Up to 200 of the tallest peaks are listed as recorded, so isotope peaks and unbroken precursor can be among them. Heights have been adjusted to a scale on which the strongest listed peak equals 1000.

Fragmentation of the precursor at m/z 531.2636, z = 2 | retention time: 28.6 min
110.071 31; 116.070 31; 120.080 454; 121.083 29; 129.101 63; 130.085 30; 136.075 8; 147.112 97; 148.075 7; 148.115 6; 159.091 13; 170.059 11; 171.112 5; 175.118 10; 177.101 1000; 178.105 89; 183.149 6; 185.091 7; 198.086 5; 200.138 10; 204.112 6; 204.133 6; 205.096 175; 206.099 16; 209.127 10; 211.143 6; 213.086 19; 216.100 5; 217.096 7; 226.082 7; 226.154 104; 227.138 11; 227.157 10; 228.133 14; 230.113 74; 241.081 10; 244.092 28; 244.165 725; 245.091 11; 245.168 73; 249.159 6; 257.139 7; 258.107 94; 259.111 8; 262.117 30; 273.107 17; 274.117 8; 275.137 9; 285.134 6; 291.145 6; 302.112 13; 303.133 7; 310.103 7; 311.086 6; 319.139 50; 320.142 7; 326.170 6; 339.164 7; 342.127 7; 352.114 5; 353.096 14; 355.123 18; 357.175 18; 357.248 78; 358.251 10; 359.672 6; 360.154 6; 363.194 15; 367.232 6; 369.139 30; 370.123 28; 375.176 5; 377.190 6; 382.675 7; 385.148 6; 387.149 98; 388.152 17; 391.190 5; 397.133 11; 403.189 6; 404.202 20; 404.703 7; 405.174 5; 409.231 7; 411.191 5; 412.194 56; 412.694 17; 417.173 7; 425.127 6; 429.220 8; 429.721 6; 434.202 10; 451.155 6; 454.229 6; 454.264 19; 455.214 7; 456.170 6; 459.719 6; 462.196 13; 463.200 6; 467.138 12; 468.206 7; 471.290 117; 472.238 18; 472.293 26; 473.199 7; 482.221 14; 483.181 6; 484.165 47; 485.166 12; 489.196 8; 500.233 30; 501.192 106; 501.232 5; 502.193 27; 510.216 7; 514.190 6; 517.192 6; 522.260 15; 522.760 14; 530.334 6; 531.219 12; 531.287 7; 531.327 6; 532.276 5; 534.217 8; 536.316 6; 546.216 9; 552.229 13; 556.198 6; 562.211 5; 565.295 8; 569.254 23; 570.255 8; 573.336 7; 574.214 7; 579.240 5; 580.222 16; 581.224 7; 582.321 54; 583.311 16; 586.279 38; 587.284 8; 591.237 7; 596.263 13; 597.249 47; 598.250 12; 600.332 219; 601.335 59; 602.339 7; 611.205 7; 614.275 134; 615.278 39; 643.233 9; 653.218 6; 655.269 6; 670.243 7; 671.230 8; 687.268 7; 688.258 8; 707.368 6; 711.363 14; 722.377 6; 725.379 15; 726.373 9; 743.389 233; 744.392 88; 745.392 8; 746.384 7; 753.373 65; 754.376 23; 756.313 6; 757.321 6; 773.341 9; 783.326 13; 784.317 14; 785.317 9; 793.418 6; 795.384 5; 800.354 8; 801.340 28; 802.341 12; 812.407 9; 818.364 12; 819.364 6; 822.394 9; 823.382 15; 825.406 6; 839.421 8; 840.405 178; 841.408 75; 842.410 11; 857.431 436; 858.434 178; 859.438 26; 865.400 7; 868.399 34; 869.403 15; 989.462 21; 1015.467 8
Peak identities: F immonium (120.08), F immonium iso1 (121.08), y1-H2O (129.10), y1-NH3 (130.09), y1 (147.11), y1 iso1 (148.12), a2 (177.10), a2 iso1 (178.11), int(LP-CO) (183.15), int(NL-CO) (200.14), b2 (205.10), b2 iso1 (206.10), int(LP) (211.14), int(EN-H2O) (226.08), y2-H2O (226.15), y2-NH3 (227.14), y2-H2O iso1 (227.16), int(NL) (228.13), int(NE(+14.02)-CO) (230.11), int(EN) (244.09), y2 (244.17), y2 iso1 (245.17), int(NE(+14.02)) (258.11), int(NE(+14.02)) iso1 (259.11), int(FN) (262.12), int(E(+14.02)E) (273.11), a3 (291.15), b3-NH3 (302.11), b3 (319.14), b3 iso1 (320.14), int(ENL-H2O) (339.16), int(ENL) (357.18), y3 (357.25), y3 iso1 (358.25), y6-H2O++ (363.19), int(NE(+14.02)E-H2O) (369.14), int(NE(+14.02)E) (387.15), int(NE(+14.02)E) iso1 (388.15), int(FNE(+14.02)) (405.17), y7++ (429.22), y7++ iso1 (429.72), a4 (434.20), int(ENLP) (454.23), y4-NH3 (454.26), b4 (462.20), b4 iso1 (463.20), y4 (471.29), y4 iso1 (472.29), int(E(+14.02)ENL) (500.23), int(NE(+14.02)EN) (501.19), int(NE(+14.02)EN) iso1 (502.19), parent-H2O++ (522.26), parent-H2O++ iso1 (522.76), int(FNE(+14.02)E) (534.22), b5-NH3 (574.21), y5-H2O (582.32), y5-NH3 (583.31), b5 (591.24), y5 (600.33), y5 iso1 (601.34), y5 iso2 (602.34), b6-H2O (687.27), b6-NH3 (688.26), y6-H2O (725.38), y6 (743.39), y6 iso1 (744.39), y6 iso2 (745.39), b7-H2O (800.35), b7-NH3 (801.34), b7-NH3 iso1 (802.34), b7 (818.36), b7 iso1 (819.36), y7-H2O (839.42), y7-NH3 (840.41), y7-NH3 iso1 (841.41), y7-NH3 iso2 (842.41), y7 (857.43), y7 iso1 (858.43), y7 iso2 (859.44)
ID: GFNE(+14.02)ENLPK
Match confidence: strong, 90%
Calculated mass: 1060.5189 Da | Protein match: Coproporphyrinogen-III oxidase (Fjoh_2542, A5FGU6)

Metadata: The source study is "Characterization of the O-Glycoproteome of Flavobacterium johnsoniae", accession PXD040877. Material from Flavobacterium johnsoniae UW101 was analysed. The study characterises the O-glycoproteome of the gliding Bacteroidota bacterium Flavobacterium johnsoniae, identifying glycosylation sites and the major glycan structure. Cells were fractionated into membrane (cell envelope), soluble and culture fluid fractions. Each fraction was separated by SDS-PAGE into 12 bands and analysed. Sample conditions: strain: UW101; material: soluble fraction; extract: SDS-PAGE gel bands, trypsin digest. The peptides come from proteins digested with trypsin. The peptides were measured on Orbitrap Fusion Lumos.